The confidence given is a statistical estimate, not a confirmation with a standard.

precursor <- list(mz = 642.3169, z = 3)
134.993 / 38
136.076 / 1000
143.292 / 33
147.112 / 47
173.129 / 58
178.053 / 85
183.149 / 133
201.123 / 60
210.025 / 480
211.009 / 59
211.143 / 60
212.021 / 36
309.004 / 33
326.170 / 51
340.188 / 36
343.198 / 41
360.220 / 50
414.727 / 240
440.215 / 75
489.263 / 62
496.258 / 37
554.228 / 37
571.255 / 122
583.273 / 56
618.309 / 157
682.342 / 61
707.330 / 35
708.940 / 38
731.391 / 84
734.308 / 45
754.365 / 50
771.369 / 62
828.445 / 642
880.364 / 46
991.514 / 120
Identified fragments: 147.112 -> y1, 360.220 -> y3, 489.263 -> y4, 618.309 -> y5, 731.391 -> y6, 828.445 -> y7, 414.727 -> y7^2, 991.514 -> y8, 496.258 -> y8^2, 201.123 -> b2, 771.369 -> b7, 343.198 -> y3-NH3, 173.129 -> a2, 183.149 -> PL-CO internal, 211.143 -> PL internal, 326.170 -> PLD internal, 340.188 -> PLE internal, 440.215 -> PLDN internal, 571.255 -> PLDNM internal, 583.273 -> PLEEN internal, 682.342 -> PLEENV internal, 136.076 -> Imm-Y
First choice: LSPLDNMYYPLEENVK
Conf.: 0.99
Elemental formula: C87H133N19O28S | Calculated mass: 1923.9288 Da | Precursor error: +0.0 ppm | Matched intensity: 76% | Cleavages seen: 9 of 15 | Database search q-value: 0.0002 | Observed mass: 1923.929 Da

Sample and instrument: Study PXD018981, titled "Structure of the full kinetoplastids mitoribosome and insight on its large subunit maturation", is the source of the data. The study covers Leishmania tarentolae and Trypanosoma cruzi cruzi. Proteins were cut into peptides with trypsin. Acquisition was done on Q Exactive.